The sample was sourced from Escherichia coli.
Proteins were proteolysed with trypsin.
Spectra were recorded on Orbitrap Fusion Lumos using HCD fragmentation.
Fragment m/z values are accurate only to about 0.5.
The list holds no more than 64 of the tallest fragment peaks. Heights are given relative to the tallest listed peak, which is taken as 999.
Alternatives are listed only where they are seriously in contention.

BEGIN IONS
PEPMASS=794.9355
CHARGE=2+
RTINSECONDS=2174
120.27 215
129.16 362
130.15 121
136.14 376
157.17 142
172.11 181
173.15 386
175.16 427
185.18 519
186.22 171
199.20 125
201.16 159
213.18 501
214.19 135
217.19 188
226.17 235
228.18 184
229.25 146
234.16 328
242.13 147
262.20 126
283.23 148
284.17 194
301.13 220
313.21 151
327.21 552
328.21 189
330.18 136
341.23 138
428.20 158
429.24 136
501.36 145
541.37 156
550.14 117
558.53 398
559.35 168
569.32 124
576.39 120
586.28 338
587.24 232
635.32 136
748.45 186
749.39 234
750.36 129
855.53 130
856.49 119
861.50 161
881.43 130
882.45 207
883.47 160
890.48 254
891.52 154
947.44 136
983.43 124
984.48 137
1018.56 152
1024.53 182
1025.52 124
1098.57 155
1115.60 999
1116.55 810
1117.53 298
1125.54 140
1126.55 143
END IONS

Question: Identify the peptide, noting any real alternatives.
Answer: VLNFPQSNLC(cam)LKR 99%

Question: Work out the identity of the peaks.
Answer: 157.17 -> y1-18, 175.16 -> y1, 185.18 -> a2, 213.18 -> b2, 327.21 -> b3, 558.53 -> y9^2, 576.39 -> y4, 882.45 -> b8-18, 890.48 -> y7, 891.52 -> y7 iso1, 1018.56 -> y8, 1098.57 -> y9-17, 1115.60 -> y9, 1116.55 -> y9 iso1

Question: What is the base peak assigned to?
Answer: The signal at m/z 1115.60 corresponds to y9, namely the last 9 residues (PQSNLCLKR), charge 1+.

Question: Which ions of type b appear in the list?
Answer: b2 and b3.

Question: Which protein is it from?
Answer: Phytase AppA (appA, P07102), residues 191 to 203.